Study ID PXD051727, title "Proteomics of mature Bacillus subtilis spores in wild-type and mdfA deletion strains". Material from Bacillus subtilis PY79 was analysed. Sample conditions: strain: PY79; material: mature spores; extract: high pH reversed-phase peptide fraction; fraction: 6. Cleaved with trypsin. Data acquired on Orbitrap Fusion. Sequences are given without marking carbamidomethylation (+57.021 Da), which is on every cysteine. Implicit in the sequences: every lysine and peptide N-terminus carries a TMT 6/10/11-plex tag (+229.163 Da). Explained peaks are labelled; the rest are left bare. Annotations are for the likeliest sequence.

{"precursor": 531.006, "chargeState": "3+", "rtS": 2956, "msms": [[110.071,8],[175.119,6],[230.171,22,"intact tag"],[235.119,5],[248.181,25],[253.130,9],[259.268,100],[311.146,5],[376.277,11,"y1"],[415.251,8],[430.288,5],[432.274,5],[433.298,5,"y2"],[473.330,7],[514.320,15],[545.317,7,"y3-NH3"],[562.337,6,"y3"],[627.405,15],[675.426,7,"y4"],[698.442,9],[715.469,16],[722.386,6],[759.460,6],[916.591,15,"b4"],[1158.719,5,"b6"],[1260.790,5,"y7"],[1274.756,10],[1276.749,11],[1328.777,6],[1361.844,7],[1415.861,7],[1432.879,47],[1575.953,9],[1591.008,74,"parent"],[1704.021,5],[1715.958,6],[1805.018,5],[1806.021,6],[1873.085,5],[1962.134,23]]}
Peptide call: TLKDLEGK, probable
Mods: only the fixed ones
Formula: C63[13C]12H130N13[15N]3O20
Intensity explained: 29%
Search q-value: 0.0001
Protein match: Chaperone protein DnaK (dnaK, P17820)
Taxon: Bacillus subtilis
Observed mass: 1589.996 Da
Residues the ladder does not order: L2-D4